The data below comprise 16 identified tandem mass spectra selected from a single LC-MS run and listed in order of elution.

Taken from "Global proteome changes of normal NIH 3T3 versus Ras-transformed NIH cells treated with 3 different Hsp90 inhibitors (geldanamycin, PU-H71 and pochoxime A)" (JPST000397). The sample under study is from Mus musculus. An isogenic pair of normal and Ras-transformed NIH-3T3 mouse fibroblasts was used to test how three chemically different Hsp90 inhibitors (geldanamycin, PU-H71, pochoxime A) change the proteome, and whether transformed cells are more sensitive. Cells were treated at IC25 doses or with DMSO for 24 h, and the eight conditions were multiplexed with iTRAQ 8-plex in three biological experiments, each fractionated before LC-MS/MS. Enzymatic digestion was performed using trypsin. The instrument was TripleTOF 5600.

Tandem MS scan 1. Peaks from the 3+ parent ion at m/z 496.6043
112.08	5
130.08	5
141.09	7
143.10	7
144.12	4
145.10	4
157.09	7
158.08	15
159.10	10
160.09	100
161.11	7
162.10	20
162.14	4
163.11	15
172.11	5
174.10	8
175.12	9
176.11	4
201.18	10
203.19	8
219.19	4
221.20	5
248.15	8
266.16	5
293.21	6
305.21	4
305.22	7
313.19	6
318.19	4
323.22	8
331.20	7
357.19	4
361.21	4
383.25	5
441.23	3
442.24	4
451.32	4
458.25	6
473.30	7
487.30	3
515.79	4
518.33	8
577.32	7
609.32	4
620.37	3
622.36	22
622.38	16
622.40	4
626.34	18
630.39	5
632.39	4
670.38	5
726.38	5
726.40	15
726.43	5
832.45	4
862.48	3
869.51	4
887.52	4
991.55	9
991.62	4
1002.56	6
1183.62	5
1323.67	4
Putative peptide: [iTRAQ8plex]-SGQERPAPWR
ID confidence: high, 90%
Assignments: y1 at 175.12; y3 at 458.25; y5 at 626.34; b3 at 577.32; b5 at 862.48; b7++ at 515.79; y3-NH3 at 441.23; y5-NH3 at 609.32

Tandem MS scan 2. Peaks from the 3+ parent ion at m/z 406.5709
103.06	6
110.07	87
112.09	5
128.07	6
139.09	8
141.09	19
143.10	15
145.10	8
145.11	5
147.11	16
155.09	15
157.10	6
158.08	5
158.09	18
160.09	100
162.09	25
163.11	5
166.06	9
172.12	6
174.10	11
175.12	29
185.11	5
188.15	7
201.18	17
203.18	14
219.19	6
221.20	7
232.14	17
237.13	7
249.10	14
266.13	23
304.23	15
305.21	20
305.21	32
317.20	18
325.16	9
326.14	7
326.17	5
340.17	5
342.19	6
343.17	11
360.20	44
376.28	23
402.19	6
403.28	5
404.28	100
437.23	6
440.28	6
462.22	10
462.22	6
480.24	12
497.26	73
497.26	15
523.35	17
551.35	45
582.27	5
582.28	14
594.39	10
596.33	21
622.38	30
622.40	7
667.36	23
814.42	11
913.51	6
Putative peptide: [iTRAQ8plex]-VFAVHQGR
ID confidence: very high, 99%
Assignments: y1 at 175.12; y2 at 232.14; y3 at 360.20; y4 at 497.26; y5 at 596.33; y6 at 667.36; y7 at 814.42; b1 at 404.28; b2 at 551.35; b3 at 622.38; y1-NH3 at 158.09; y3-H2O at 342.19; y3-NH3 at 343.17; y4-NH3 at 480.24; a1 at 376.28; a2 at 523.35; a3 at 594.39; int VH at 237.13; int HQ at 266.13; imm H at 110.07; imm R-NH3 at 112.09; intact tag at 305.21

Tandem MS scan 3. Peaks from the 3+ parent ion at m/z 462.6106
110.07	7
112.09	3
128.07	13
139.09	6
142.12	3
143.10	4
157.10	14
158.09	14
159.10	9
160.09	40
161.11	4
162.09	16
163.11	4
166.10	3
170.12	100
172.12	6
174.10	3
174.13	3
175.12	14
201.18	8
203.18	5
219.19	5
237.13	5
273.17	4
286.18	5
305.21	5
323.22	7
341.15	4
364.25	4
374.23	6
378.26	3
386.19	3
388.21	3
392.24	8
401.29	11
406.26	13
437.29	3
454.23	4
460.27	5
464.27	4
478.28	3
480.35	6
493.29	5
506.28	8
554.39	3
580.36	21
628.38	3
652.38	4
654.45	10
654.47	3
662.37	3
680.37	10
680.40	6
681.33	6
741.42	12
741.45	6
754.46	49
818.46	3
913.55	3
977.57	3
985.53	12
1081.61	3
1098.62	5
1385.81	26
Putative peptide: [iTRAQ8plex]-SPRPQDLIR
ID confidence: high, 90%
Assignments: y1 at 175.12; y3 at 401.29; y6 at 741.42; b1 at 392.24; b6 at 985.53; b7 at 1098.62; y8-NH3 at 977.57; b3-NH3 at 628.38; b7-NH3 at 1081.61; a1 at 364.25; p at 1385.81; imm R-NH3 at 112.09

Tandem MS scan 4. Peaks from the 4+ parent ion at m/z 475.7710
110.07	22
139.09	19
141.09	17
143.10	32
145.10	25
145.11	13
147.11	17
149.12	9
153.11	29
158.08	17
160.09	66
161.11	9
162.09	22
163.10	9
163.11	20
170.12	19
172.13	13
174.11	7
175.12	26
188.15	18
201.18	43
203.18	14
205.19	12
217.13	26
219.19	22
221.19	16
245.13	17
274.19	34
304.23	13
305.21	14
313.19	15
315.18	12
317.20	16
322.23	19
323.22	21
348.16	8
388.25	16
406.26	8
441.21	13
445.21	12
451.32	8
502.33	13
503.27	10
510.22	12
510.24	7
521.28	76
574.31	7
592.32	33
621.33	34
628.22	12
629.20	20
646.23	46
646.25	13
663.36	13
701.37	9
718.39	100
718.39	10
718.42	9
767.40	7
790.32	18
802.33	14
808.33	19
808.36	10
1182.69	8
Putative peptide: [iTRAQ8plex]-TDAASK[iTRAQ8plex]PFAEVR
ID confidence: very high, 99%
Assignments: y1 at 175.12; y2 at 274.19; y5 at 621.33; y6 at 718.39; b1 at 406.26; b2 at 521.28; b3 at 592.32; b4 at 663.36; b6 at 1182.69; y6-NH3 at 701.37; b2-H2O at 503.27; b3-H2O at 574.31; int PFAE at 445.21

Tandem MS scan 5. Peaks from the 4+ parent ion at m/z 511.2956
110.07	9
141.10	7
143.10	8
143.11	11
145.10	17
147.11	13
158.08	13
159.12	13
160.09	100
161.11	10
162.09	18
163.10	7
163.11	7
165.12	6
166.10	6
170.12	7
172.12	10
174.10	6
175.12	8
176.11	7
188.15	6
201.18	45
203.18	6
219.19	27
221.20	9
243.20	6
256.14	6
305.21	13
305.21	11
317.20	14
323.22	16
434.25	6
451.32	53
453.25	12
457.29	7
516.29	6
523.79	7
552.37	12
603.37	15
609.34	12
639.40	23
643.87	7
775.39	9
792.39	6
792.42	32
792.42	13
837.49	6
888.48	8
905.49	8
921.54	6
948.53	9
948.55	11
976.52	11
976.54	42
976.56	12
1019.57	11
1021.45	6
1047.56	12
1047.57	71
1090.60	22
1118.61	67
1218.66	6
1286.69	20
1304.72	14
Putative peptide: [iTRAQ8plex]-SREDLAAAVSVSTK[iTRAQ8plex]
ID confidence: very high, 99%
Assignments: y1 at 451.32; y2 at 552.37; y3 at 639.40; b4 at 792.42; b5 at 905.49; b5++ at 453.25; b6 at 976.54; b7 at 1047.57; b8 at 1118.61; b9++ at 609.34; b10 at 1304.72; b4-NH3 at 775.39; b5-NH3 at 888.48; b10-H2O at 1286.69; a6 at 948.55; a7 at 1019.57; intact tag at 305.21

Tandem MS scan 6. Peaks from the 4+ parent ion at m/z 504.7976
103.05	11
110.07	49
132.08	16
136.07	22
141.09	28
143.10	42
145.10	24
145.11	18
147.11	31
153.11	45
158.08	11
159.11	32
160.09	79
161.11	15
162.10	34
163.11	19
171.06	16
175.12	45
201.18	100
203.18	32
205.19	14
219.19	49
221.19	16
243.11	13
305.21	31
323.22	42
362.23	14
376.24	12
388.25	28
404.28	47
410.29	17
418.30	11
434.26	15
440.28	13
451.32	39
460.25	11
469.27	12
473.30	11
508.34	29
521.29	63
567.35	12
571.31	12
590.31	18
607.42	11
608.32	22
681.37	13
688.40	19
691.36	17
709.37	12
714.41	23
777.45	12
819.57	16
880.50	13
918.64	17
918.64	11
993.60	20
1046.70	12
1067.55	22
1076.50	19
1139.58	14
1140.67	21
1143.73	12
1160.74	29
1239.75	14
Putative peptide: [iTRAQ8plex]-VSGGTAVFITGK[iTRAQ8plex]DR
ID confidence: high, 90%
Assignments: y1 at 175.12; y5 at 880.50; y6 at 993.60; y7 at 1140.67; y8 at 1239.75; b1 at 404.28; b6 at 777.45; b2-H2O at 473.30; b5-H2O at 688.40; intact tag at 305.21

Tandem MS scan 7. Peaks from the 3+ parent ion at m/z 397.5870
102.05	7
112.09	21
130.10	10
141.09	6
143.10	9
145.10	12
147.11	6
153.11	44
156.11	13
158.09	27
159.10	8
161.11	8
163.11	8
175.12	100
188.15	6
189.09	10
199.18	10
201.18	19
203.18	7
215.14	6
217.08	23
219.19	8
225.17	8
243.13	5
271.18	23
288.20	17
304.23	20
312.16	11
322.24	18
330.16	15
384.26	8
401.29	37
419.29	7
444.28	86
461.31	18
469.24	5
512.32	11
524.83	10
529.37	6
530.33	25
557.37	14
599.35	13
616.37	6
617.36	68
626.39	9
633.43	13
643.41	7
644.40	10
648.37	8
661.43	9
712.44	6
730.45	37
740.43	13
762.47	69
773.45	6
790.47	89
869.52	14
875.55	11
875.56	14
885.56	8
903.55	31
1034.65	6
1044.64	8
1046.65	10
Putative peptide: [iTRAQ8plex]-RLSELLR
ID confidence: very high, 99%
Assignments: y1 at 175.12; y2 at 288.20; y3 at 401.29; y4 at 530.33; y5 at 617.36; y6 at 730.45; b1 at 461.31; b3 at 661.43; b4 at 790.47; b5 at 903.55; y1-NH3 at 158.09; y2-NH3 at 271.18; y3-NH3 at 384.26; y4-H2O at 512.32; y5-H2O at 599.35; y6-H2O at 712.44; b2-NH3 at 557.37; b3-NH3 at 644.40; b4-NH3 at 773.45; a3 at 633.43; a4 at 762.47; a5 at 875.56; int SE-CO at 189.09; int EL-CO at 215.14; int SE at 217.08; int EL at 243.13; int LSE-H2O at 312.16; int LSE at 330.16; imm E at 102.05; imm R-NH3 at 112.09

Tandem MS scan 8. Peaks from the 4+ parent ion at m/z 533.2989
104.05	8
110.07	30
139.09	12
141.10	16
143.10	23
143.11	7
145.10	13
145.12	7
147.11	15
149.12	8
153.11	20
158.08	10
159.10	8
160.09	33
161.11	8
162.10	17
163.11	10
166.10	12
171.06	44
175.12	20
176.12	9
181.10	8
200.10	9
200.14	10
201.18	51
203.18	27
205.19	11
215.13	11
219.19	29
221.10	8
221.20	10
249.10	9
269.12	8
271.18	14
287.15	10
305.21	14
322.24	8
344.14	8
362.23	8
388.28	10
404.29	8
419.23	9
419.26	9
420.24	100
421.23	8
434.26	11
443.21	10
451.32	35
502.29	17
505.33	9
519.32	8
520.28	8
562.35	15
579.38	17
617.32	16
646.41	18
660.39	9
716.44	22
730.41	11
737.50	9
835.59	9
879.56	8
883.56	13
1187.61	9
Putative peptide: [iTRAQ8plex]-K[iTRAQ8plex]FEEEELDDVLR
ID confidence: high, 90%
Assignments: y4 at 502.29; y5 at 617.32; b1 at 737.50; y2-NH3 at 271.18; intact tag at 305.21

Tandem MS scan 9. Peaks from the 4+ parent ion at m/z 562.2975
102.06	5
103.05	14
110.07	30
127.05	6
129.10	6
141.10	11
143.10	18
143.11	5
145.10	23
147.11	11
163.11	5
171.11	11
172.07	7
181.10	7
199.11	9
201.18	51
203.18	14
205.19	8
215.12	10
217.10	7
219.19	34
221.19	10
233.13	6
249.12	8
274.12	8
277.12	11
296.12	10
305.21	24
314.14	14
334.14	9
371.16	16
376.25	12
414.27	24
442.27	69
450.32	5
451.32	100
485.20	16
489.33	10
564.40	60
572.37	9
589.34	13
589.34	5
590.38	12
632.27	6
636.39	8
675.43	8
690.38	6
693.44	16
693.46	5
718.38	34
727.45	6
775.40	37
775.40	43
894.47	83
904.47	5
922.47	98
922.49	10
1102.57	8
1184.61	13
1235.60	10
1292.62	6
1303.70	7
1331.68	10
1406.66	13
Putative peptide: [iTRAQ8plex]-HFEGFPTDGNFELK[iTRAQ8plex]
ID confidence: very high, 99%
Assignments: y1 at 451.32; y2 at 564.40; y3 at 693.44; b1 at 442.27; b2 at 589.34; b3 at 718.38; b4 at 775.40; b5 at 922.47; b8 at 1235.60; b9 at 1292.62; b10 at 1406.66; y3-H2O at 675.43; b5-H2O at 904.47; b7-H2O at 1102.57; a1 at 414.27; a3 at 690.38; a5 at 894.47; int PT-CO at 171.11; int GN at 172.07; int PT-H2O at 181.10; int PT at 199.11; int FE-CO at 249.12; int FE at 277.12; int PTD-H2O at 296.12; int PTD at 314.14; int FEG at 334.14; int PTDG at 371.16; int PTDGN at 485.20; int PTDGNF at 632.27; imm E at 102.06; imm H at 110.07

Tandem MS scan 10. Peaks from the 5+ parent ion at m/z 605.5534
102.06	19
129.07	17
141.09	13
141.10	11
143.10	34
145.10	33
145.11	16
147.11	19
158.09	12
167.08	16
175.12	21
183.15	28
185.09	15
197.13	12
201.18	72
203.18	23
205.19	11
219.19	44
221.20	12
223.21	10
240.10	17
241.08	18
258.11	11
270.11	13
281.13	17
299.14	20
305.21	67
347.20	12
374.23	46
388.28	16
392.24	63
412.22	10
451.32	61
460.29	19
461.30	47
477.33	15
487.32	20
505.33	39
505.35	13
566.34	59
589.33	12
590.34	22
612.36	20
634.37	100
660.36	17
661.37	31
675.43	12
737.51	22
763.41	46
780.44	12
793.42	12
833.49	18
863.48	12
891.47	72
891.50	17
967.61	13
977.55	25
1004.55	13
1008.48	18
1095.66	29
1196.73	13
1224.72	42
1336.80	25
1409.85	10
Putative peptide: [iTRAQ8plex]-SIEEQLGTEIK[iTRAQ8plex]PIPSNIDK[iTRAQ8plex]
ID confidence: very high, 99%
Assignments: y1 at 451.32; y2 at 566.34; y6 at 977.55; b1 at 392.24; b2 at 505.33; b3 at 634.37; b4 at 763.41; b5 at 891.47; b6 at 1004.55; y5-NH3 at 863.48; b2-H2O at 487.32; a2 at 477.33; int PSN at 299.14; int EIK[iTRAQ8plex] at 675.43; imm E at 102.06; intact tag at 305.21
Probably co-isolated: [iTRAQ8plex]-K[iTRAQ8plex]TQEQLASEMAELTAR (4+), giving y1 at 175.12; y3 at 347.20; y4 at 460.29; y5 at 589.33; y6 at 660.36; b4 at 1095.66; b6 at 1336.80

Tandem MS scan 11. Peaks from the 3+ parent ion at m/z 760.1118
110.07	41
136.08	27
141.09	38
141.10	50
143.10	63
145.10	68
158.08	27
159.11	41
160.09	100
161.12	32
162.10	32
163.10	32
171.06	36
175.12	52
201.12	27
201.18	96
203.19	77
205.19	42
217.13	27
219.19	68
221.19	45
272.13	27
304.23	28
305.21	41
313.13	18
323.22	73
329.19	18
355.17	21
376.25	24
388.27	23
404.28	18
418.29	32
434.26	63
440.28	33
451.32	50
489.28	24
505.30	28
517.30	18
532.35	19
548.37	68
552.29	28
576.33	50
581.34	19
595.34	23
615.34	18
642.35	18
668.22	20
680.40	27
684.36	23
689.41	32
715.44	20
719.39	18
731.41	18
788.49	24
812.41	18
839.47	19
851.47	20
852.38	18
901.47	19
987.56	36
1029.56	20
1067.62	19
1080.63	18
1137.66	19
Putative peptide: [iTRAQ8plex]-EAAIVSRPLNPFMPK[iTRAQ8plex]
ID confidence: high, 90%
Assignments: y1 at 451.32; y2 at 548.37; b1 at 434.26; b2 at 505.30; b3 at 576.33; b4 at 689.41; b5 at 788.49; intact tag at 305.21

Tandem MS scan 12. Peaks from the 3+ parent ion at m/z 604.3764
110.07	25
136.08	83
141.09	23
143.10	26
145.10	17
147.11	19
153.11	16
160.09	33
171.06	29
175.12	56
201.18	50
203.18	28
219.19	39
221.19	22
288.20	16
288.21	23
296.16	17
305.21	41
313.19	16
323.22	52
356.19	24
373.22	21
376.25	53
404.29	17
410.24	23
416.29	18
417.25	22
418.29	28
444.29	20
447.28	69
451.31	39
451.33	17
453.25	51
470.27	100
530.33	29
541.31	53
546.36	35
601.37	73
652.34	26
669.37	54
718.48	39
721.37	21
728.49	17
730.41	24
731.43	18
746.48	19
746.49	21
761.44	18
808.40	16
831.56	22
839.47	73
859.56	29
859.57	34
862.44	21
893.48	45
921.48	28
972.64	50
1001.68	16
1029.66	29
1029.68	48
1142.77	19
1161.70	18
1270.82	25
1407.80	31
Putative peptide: [iTRAQ8plex]-RLATLLGLQAPPTR
ID confidence: very high, 99%
Assignments: y1 at 175.12; y3 at 373.22; y4 at 470.27; y5 at 541.31; y6 at 669.37; y8 at 839.47; b3++ at 323.22; b4 at 746.48; b5 at 859.57; b6 at 972.64; b7 at 1029.68; b9 at 1270.82; y3-NH3 at 356.19; y4-NH3 at 453.25; y6-NH3 at 652.34; a7 at 1001.68; int PPT at 296.16; int LQA at 313.19; int LQAP at 410.24; intact tag at 305.21

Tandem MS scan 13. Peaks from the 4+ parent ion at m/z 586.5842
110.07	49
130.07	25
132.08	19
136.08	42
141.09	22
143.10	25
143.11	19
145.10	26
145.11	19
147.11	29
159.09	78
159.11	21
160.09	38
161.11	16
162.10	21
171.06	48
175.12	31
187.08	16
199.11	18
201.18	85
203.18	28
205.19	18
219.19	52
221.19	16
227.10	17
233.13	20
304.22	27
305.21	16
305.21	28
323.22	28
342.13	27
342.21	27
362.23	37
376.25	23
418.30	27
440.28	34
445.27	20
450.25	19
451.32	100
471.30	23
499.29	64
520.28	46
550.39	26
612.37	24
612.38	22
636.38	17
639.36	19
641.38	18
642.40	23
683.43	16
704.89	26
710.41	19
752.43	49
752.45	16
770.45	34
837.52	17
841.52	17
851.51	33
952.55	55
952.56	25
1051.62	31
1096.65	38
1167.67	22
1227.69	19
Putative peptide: [iTRAQ8plex]-GHIASVLNAWPEDVVK[iTRAQ8plex]
ID confidence: very high, 99%
Assignments: y1 at 451.32; y2 at 550.39; b1 at 362.23; b2 at 499.29; b3 at 612.38; b4 at 683.43; b4++ at 342.21; b5 at 770.45; b8 at 1096.65; b9 at 1167.67; b5-H2O at 752.43; b6-H2O at 851.51; a2 at 471.30; int PED at 342.13; imm H at 110.07; imm W at 159.09; intact tag at 305.21

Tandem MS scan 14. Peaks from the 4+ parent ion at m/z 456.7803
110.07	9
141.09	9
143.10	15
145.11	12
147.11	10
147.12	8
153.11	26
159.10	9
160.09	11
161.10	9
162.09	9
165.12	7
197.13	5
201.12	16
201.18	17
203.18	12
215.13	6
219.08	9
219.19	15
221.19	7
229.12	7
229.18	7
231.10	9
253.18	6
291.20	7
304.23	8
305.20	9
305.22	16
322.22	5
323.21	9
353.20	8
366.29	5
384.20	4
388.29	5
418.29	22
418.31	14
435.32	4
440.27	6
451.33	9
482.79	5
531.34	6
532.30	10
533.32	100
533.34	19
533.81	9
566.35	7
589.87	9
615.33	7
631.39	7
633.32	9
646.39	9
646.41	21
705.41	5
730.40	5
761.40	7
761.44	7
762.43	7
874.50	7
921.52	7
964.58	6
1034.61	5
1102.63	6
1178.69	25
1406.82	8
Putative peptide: [iTRAQ8plex]-IDILTELRDK[iTRAQ8plex]
ID confidence: very high, 98%
Assignments: y2 at 566.35; y5 at 964.58; y5++ at 482.79; y7 at 1178.69; y7++ at 589.87; y8++ at 646.39; y9 at 1406.82; b2 at 533.32; b3 at 646.41; y3-NH3 at 705.41

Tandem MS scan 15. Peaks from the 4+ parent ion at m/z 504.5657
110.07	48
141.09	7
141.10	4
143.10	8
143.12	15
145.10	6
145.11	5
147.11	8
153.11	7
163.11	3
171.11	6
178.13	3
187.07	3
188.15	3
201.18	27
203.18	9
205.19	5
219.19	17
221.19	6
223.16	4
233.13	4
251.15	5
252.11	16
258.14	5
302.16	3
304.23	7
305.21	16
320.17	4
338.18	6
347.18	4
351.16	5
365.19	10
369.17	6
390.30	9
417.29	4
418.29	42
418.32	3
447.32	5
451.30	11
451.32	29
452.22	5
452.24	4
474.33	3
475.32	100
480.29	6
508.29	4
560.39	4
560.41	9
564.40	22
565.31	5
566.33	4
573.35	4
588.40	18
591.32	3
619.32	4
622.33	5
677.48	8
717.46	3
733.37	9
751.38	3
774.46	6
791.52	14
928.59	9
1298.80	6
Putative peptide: [iTRAQ8plex]-LGIEGLSLHNILK[iTRAQ8plex]
ID confidence: very high, 99%
Assignments: y1 at 451.32; y2 at 564.40; y3 at 677.48; y4 at 791.52; y5 at 928.59; y9 at 1298.80; b1 at 418.29; b2 at 475.32; b3 at 588.40; b5 at 774.46; a1 at 390.30; a2 at 447.32; a3 at 560.41; int GI-CO at 143.12; int GI at 171.11; int EG at 187.07; int LH-CO at 223.16; int LH at 251.15; int HN at 252.11; int GLS at 258.14; int LHN at 365.19; int SLHN at 452.22; imm H at 110.07; intact tag at 305.21

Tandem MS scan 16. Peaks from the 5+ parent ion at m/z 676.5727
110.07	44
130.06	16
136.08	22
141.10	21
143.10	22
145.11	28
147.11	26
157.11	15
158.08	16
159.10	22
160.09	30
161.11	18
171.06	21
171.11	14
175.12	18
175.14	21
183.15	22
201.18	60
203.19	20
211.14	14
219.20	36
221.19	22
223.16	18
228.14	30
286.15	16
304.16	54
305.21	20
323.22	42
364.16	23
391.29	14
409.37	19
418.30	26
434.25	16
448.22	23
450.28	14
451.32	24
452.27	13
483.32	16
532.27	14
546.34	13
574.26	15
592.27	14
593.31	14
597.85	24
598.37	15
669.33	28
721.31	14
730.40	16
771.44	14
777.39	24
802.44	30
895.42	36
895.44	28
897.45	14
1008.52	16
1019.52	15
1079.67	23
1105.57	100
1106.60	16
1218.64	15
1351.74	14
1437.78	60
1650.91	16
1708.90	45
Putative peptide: [iTRAQ8plex]-K[iTRAQ8plex]LNNDENVDGLLVQLPLPEHIDER
ID confidence: high, 85%
Assignments: y1 at 175.12; y2 at 304.16; y4 at 532.27; y5 at 669.33; y7 at 895.42; y7++ at 448.22; y8 at 1008.52; y9 at 1105.57; y10 at 1218.64; b9 at 1650.91; y2-H2O at 286.15; int PEH at 364.16; int PEHID at 592.27; int PEHIDE at 721.31; imm H at 110.07; intact tag at 305.21